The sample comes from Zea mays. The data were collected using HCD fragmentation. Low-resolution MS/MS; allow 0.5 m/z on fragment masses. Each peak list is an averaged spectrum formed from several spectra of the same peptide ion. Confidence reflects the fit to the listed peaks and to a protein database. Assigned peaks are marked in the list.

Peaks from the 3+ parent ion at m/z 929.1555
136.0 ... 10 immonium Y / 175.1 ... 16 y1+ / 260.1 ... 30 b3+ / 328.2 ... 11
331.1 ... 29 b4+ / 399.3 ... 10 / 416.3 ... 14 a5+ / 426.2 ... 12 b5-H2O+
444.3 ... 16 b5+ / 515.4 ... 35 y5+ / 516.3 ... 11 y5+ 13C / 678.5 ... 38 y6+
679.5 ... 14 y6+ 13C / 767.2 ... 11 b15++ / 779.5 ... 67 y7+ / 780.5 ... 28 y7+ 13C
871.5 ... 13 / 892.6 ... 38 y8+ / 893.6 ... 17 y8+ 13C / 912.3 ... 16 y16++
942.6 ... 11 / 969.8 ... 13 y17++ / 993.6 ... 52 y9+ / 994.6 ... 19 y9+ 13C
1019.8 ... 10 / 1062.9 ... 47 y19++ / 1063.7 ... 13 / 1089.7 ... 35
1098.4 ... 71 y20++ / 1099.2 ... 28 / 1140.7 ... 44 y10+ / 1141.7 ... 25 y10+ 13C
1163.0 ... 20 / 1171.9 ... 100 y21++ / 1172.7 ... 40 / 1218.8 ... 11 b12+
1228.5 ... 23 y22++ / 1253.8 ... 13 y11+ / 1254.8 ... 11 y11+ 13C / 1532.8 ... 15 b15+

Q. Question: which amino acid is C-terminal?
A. Arginine, i.e. R.

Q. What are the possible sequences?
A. SGDALFASVDRVNAELFTLTYGAIVR - very high, 99%